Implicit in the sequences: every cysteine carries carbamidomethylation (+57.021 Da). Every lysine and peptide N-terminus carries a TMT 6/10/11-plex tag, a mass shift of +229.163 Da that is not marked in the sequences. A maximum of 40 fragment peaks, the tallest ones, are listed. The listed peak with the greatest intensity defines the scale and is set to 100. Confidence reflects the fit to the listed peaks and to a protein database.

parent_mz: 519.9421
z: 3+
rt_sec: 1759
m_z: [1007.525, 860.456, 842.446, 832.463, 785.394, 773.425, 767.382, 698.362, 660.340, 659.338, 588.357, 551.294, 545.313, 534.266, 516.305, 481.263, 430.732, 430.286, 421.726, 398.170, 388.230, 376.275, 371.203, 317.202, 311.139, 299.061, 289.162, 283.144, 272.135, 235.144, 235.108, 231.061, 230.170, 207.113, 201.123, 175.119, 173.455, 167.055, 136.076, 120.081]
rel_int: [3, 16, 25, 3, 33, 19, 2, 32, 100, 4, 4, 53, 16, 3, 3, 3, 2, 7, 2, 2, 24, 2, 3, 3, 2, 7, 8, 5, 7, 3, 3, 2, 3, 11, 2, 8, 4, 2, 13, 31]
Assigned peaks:
  175.119 y(1)
  289.162 y(2)
  388.230 y(3)
  551.294 y(4)
  698.362 y(5)
  785.394 y(6)
  317.202 b(1)
  430.286 b(2)
  545.313 b(3)
  660.340 b(4)
  773.425 b(5)
  860.456 b(6)
  1007.525 b(7)
  272.135 y(2)-NH3
  371.203 y(3)-NH3
  534.266 y(4)-NH3
  767.382 y(6)-H2O
  842.446 b(6)-H2O
  832.463 a(6)
  201.123 int(LS)
  207.113 int(SF-CO)
  231.061 int(DD)
  235.108 int(SF)
  283.144 int(FY-CO)
  311.139 int(FY)
  398.170 int(SFY)
  120.081 Imm-F
  136.076 Imm-Y
  230.170 tag ion
Proposed sequence: SIDDLSFYVNR, probability 99%
Calculated mass: 1556.8038 Da
Share of listed intensity explained: 93%
Bond coverage: 10 of 10
Protein match: A-kinase anchor protein 4 (AKAP4, Q5JQC9)
Location: 213-223
Taxon: Homo sapiens
Precursor neutral mass: 1556.804 Da
Specificity: one end was not made by the enzyme

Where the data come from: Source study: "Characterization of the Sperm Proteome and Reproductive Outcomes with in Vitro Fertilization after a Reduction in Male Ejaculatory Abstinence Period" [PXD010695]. The sample was taken from Homo sapiens. Recorded for this sample: material: sperm from semen; clinical group: normal. Peptides were produced with trypsin as the protease. Data were collected with HCD fragmentation on Orbitrap Fusion.